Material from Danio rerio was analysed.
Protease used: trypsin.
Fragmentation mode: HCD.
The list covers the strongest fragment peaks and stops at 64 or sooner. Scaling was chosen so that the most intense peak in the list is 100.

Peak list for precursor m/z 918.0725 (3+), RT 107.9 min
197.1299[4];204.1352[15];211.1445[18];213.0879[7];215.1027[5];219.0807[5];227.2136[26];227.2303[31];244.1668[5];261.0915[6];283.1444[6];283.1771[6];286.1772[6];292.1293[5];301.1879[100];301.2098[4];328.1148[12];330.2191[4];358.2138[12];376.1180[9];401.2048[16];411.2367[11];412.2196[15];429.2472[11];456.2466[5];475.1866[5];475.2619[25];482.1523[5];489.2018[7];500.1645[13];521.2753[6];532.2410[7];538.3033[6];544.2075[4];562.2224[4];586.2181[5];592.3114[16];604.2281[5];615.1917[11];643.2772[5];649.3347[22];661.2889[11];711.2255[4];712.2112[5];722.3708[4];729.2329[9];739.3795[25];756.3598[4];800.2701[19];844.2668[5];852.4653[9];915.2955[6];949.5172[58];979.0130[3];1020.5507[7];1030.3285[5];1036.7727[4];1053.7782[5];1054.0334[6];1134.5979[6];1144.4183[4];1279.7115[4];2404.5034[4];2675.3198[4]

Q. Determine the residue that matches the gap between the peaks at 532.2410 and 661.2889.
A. The match is glutamate (E): gap 129.0479, residue mass 129.0426.

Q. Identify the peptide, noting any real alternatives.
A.
1) SVVDMELDDPDDGDDNAPLFYQPGK	0.99

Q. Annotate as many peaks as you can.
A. y2 at 204.1352 | internal PL at 211.1445 | internal DP at 213.0879 | internal VD at 215.1027 | internal ME at 261.0915 | y3-H2O at 283.1771 | b3 at 286.1772 | internal YQ at 292.1293 | y3 at 301.1879 | internal DDP at 328.1148 | internal PLF at 358.2138 | internal DME at 376.1180 | b4 at 401.2048 | y4-H2O at 411.2367 | y4-NH3 at 412.2196 | y4 at 429.2472 | internal VDME at 475.1866 | y8^2 at 475.2619 | internal DMEL at 489.2018 | internal PDDGD at 500.1645 | internal PLFY at 521.2753 | b5 at 532.2410 | y5 at 592.3114 | internal PDDGDD at 615.1917 | b6-H2O at 643.2772 | internal PLFYQ at 649.3347 | b6 at 661.2889 | y6 at 739.3795 | b7-H2O at 756.3598 | y7 at 852.4653 | y8 at 949.5172 | y9 at 1020.5507 | y10 at 1134.5979